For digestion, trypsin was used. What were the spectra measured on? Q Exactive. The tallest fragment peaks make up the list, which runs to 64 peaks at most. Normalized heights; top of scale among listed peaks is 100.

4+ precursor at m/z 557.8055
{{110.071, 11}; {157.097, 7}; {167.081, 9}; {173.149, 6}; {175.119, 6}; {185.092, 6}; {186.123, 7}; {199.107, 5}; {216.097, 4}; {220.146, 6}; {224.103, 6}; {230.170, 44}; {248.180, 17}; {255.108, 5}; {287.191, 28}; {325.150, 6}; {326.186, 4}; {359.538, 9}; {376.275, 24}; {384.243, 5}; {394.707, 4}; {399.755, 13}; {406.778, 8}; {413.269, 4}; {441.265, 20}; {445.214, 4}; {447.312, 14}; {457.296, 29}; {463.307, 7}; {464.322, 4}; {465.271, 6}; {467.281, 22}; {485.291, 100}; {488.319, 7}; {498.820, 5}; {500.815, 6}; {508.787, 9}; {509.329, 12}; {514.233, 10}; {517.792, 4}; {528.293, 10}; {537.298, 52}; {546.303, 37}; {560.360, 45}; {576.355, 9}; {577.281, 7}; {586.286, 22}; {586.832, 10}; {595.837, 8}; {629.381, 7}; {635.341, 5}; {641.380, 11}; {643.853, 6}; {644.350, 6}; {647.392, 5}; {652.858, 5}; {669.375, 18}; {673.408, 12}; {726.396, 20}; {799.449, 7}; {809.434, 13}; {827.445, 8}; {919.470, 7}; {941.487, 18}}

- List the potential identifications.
  [TMT6plex]-PGPTPSGTNVGSSGRSPSK[TMT6plex] - 95%

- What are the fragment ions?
    376.275 y(1)+ +K[TMT6plex]
  463.307 y(2)+ +S
  560.360 y(3)+ +P
  647.392 y(4)+ +S
  517.792 y(8)++
  546.303 y(9)++ +G
  595.837 y(10)++ +V
  652.858 y(11)++ +N
  384.243 b(2)+ +[TMT6plex]-PG
  629.381 y(4)-H2O+
  465.271 y(7)-H2O++
  508.787 y(8)-H2O++
  537.298 y(9)-H2O++
  586.832 y(10)-H2O++
  643.853 y(11)-H2O++
  644.350 y(11)-NH3++
  230.170 tag ion

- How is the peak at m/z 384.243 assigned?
  The peak at m/z 384.243 comes from b(2)+, that is, the first 2 residues (PG), charge 1+.

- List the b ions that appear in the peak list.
  b2.